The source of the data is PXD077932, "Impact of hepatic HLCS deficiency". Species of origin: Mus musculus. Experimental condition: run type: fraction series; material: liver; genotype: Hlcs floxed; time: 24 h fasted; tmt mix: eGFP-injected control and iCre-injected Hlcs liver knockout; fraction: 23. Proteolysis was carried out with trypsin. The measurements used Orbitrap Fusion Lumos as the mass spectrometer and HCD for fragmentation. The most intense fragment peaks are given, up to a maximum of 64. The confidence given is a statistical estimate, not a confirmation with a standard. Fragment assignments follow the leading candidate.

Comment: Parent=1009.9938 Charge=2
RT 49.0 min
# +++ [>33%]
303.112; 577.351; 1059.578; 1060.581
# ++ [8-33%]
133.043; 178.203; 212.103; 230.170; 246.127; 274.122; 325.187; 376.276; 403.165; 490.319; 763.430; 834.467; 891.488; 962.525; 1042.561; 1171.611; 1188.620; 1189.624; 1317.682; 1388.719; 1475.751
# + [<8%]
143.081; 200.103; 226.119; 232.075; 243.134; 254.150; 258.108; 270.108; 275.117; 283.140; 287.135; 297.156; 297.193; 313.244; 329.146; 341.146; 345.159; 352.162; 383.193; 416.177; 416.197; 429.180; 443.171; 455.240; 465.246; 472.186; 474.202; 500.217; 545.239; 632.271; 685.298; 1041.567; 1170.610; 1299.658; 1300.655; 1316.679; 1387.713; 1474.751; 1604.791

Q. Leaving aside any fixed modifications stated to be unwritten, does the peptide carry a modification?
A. Modified: yes (carbamidomethylation on C3 and a TMT 6/10/11-plex tag on K17).

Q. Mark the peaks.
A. y1 +K[+229.1629] at 376.28, y2 +N at 490.32, y3 +S at 577.35, y4 +W at 763.43, y5 +A at 834.47, y6 +G at 891.49, y7 +A at 962.53, y8 +P at 1059.58, y9 +E at 1188.62, y10 +Q at 1316.68, y11 +A at 1387.71, y12 +S at 1474.75, b2 +AA at 143.08, b3 +C[+57.0215] at 303.11, b4 +L at 416.20, b5 +E at 545.24, b6 +S at 632.27, y8-H2O at 1041.57, y8-NH3 at 1042.56, y9-H2O at 1170.61, y10-NH3 at 1299.66, b7-H2O at 685.30, a3 at 275.12, internal AQ at 200.10, internal PAG at 226.12, internal AC[+57.0215] at 232.08, internal LE at 243.13, internal C[+57.0215]L-CO at 246.13, internal QE at 258.11, internal C[+57.0215]L at 274.12, internal SAQ at 287.14, internal PAGA at 297.16, internal AQE at 329.15, internal AC[+57.0215]L at 345.16, internal C[+57.0215]LE at 403.17, internal ESAQ at 416.18, internal AC[+57.0215]LE at 474.20, imm C(cam) at 133.04, whole tag at 230.17, y8 13C at 1060.58, y9-H2O 13C at 1171.61, y10-NH3 13C at 1300.66

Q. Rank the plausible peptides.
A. AAC[+57.0215]LESAQEPAGAWSNK[+229.1629] (99%)

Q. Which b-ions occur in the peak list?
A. b2, b3, b4, b5 and b6.

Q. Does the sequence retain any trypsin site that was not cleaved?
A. None present.